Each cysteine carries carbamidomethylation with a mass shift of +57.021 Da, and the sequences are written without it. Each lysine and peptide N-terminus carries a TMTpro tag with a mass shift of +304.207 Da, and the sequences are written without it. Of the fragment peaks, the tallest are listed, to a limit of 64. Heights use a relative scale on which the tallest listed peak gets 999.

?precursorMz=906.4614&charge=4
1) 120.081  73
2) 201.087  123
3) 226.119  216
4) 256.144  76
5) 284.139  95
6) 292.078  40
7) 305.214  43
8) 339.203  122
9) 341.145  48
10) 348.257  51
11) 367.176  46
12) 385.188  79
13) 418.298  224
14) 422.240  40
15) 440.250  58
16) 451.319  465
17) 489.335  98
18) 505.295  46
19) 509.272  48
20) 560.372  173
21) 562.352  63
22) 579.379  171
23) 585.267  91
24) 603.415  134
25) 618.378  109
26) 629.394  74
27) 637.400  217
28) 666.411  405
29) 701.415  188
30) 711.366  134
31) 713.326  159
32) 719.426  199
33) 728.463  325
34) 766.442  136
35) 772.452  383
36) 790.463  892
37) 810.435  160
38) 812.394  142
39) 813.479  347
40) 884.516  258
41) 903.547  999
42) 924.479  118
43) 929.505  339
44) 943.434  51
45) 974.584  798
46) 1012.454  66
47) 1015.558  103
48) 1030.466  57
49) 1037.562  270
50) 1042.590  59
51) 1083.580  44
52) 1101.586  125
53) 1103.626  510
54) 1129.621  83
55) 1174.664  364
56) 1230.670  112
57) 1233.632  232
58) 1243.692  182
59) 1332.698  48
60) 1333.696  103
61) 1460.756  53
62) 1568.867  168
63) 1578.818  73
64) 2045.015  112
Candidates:
- EALTAIAEACMLPWTAEQVMSMAFSQK (firm)
Molecular formula: C147[13C]14H258N34[15N]4O47S4
Error: -1.0 ppm
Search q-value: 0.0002
From protein: Cytoskeleton-associated protein 5 (Ckap5, A0A8I6ALB1)
Location: 701-727
Order taken from the database: E1-A2, C10-L12, P13-E17, M20-S21
Peak assignments: F immonium at 120.08 | internal AE at 201.09 | internal PW-CO at 256.14 | internal PW at 284.14 | internal CM at 292.08 | tag ion at 305.21 | internal PWT-H2O at 367.18 | internal PWT at 385.19 | y1 at 451.32 | b2 at 505.30 | y2-NH3 at 562.35 | y2 at 579.38 | internal PWTAE at 585.27 | b3 at 618.38 | y3 at 666.41 | b4-H2O at 701.42 | internal PWTAEQ at 713.33 | b4 at 719.43 | b5-H2O at 772.45 | b5 at 790.46 | y4 at 813.48 | y5 at 884.52 | b6 at 903.55 | b7 at 974.58 | y6 at 1015.56 | b8 at 1103.63 | b9 at 1174.66 | y8 at 1233.63 | y9 at 1332.70 | y10 at 1460.76 | b12 at 1578.82 | y15 at 2045.02

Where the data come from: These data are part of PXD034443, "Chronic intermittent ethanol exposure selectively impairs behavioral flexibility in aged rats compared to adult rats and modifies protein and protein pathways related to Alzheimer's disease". organism=Rattus norvegicus. Sample conditions: material: hippocampus; time: aged (70 weeks old at start); tmt mix: ethanol gavage and water gavage rats; fraction: 16. Peptides were generated by digestion with trypsin. For these measurements the instrument was Q Exactive HF.